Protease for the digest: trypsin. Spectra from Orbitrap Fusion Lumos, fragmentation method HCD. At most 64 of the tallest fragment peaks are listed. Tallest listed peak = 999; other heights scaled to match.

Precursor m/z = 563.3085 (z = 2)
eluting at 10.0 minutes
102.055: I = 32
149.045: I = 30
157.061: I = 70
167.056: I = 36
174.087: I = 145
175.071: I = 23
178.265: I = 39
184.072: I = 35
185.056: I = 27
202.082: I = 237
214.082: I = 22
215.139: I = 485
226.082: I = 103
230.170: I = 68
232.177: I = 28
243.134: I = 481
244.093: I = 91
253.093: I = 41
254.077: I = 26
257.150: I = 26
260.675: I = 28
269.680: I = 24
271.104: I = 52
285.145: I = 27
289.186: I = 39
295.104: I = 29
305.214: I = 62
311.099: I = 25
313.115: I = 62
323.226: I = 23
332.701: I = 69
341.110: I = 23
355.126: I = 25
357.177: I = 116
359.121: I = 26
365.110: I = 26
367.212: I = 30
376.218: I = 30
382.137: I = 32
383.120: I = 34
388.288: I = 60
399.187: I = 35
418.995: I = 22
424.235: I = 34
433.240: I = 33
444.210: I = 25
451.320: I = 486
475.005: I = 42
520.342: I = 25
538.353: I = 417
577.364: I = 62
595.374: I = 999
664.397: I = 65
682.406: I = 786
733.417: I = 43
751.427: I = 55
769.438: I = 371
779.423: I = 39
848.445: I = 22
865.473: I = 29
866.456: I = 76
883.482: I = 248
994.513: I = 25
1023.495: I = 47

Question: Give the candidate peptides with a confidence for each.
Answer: LENSSGSK(tmtpro), 0.99

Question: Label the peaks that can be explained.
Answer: 102.055 is E immonium; 157.061 is int SS-H2O; 174.087 is int NS-CO; 175.071 is int SS; 184.072 is int NS-H2O; 202.082 is int NS; 215.139 is a2; 226.082 is int EN-H2O; 243.134 is b2; 244.093 is int EN; 305.214 is intact tag; 332.701 is y4-H2O++; 357.177 is b3; 376.218 is y5-H2O++; 433.240 is y6-H2O++; 444.210 is b4; 451.320 is y1; 520.342 is y2-H2O; 538.353 is y2; 577.364 is y3-H2O; 595.374 is y3; 664.397 is y4-H2O; 682.406 is y4; 751.427 is y5-H2O; 769.438 is y5; 865.473 is y6-H2O; 866.456 is y6-NH3; 883.482 is y6; 994.513 is y7-H2O

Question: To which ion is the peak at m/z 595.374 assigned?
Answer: The signal at m/z 595.374 corresponds to y3, namely the last 3 residues (GSK), charge 1+.

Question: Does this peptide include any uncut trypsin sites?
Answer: Count: 0.